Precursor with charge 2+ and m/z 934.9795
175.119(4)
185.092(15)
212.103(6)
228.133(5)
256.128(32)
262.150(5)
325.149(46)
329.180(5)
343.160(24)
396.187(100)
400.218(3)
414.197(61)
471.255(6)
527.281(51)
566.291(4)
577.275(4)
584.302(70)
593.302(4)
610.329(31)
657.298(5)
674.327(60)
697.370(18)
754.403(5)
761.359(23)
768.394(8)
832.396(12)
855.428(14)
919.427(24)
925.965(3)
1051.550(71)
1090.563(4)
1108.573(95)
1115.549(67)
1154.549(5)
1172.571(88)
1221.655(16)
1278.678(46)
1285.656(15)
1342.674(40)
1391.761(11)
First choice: (ac)-AAASALGLGPVSASPPAM(ox)SR (prob. 99%)
PTMs: acetylation on the N-terminus and oxidation on M18; Calculated mass: 1867.9462 Da; Cleavages seen: 15 of 19; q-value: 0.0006; Protein: tRNA ligase phosphodiesterase domain-containing protein (CHLRE_07g352800v5, A0A2K3DLH3); Taxon: Chlamydomonas reinhardtii; Precursor neutral mass: 1867.944 Da
Annotated peaks: {"y1": 175.119, "b2": 185.092, "a3": 228.133, "b3": 256.128, "y2": 262.150, "b4-H2O": 325.149, "internal SALG": 329.180, "b4": 343.160, "b5-H2O": 396.187, "b5": 414.197, "b6": 527.281, "b7-H2O": 566.291, "y5": 577.275, "b7": 584.302, "y6-CH4SO": 610.329, "y6-NH3": 657.298, "y6": 674.327, "b9": 754.403, "y7": 761.359, "y8-CH4SO": 768.394, "y8": 832.396, "y9-CH4SO": 855.428, "y9": 919.427, "precursor-H2O++": 925.965, "y11-CH4SO": 1051.550, "y12-CH4SO": 1108.573, "y11": 1115.549, "y12-H2O": 1154.549, "y12": 1172.571, "y13-CH4SO": 1221.655, "y14-CH4SO": 1278.678, "y13": 1285.656, "y14": 1342.674, "y15-CH4SO": 1391.761}

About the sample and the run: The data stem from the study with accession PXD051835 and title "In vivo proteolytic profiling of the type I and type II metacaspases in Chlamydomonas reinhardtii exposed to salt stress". Species sampled: Chlamydomonas reinhardtii. Digested with trypsin. Acquisition was done on Q Exactive HF.